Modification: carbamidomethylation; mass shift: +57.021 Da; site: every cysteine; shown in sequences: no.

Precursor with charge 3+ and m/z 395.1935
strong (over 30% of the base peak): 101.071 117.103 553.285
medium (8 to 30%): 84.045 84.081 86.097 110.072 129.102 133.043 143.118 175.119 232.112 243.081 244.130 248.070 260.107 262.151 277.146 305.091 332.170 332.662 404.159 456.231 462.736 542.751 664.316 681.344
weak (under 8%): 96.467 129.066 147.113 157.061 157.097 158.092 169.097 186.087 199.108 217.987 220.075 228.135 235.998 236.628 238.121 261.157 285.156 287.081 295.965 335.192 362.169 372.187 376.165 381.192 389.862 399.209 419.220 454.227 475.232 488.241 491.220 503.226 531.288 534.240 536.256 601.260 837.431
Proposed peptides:
  VCSGVQPGHSR (99%)
Monoisotopic mass: 1182.5564 Da
Mass error: +1.9 ppm
Backbone bonds with an ion: 10 of 10
Source protein: Golgi apparatus protein 1 (WBGene00092438, A0A8R1U4X7)
Fragment ions:
84.045 → immonium Q-NH3
101.071 → immonium Q
110.072 → immonium H
129.102 → int GV-CO
133.043 → immonium C(cam)
157.097 → int GV
158.092 → y1-NH3
175.119 → y1
220.075 → int CS-CO
228.135 → int VQ
232.112 → a2
244.130 → int SGV
248.070 → int CS
260.107 → b2
262.151 → y2
277.146 → y5^2+
285.156 → int GVQ
287.081 → int CSG-H2O
305.091 → int CSG
332.170 → y6-H2O^2+
332.662 → y6-NH3^2+
362.169 → y10^3+
372.187 → int SGVQ
376.165 → a4
399.209 → y3
404.159 → b4
419.220 → y8^2+
454.227 → y9-NH3^2+
456.231 → y4
462.736 → y9^2+
475.232 → a5
503.226 → b5
534.240 → y10-NH3^2+
536.256 → y5-NH3
542.751 → y10^2+
553.285 → y5
664.316 → y6-NH3
681.344 → y6
837.431 → y8

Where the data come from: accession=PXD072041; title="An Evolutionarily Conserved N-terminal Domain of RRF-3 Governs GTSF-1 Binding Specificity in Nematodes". Species listed for the study: Caenorhabditis briggsae and Pristionchus pacificus. The sample: material: whole animals (gravid adults); genotype: wild type; treatment: IgG control (rabbit IgG); time: adult; extract: immunoprecipitation. Protease for the digest: trypsin. The peptide ions were fragmented by HCD; the mass spectrometer was Q Exactive Plus.